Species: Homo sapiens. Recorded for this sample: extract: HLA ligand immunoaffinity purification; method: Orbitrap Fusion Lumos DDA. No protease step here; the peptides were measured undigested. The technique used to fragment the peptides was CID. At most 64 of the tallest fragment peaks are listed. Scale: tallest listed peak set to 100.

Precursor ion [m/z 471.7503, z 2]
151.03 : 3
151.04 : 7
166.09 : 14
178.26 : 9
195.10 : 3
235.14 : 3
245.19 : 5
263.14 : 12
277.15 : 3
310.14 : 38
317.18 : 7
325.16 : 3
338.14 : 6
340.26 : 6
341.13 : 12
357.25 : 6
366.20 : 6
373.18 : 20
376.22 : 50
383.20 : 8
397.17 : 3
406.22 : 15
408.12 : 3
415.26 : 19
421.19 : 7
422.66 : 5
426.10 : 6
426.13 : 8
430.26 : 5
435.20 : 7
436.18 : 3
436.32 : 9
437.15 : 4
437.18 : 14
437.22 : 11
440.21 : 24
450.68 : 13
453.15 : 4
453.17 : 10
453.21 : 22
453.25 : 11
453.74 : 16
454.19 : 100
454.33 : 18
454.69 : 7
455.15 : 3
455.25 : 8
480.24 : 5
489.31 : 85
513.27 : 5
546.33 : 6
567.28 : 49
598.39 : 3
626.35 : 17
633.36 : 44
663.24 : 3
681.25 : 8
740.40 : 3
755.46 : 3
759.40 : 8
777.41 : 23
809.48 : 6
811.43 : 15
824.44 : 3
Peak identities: {"y1 +F": 166.09, "y3 +SG": 310.14, "y4 +S": 397.17, "y5 +G": 454.19, "y6 +I": 567.28, "b2 +VY": 263.14, "b3 +I": 376.22, "b4 +I": 489.31, "b5 +G": 546.33, "b6 +S": 633.36, "b8 +SG": 777.41, "y5-H2O": 436.18, "b8-H2O": 759.40, "a2": 235.14, "int. YI": 277.15}
First choice: VYIIGSSGF, firm
Calculated monoisotopic mass: 941.4858 Da; Mass error: +0.2 ppm; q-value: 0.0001; Taxon: Homo sapiens; Order taken from the database: V1-Y2, S7-G8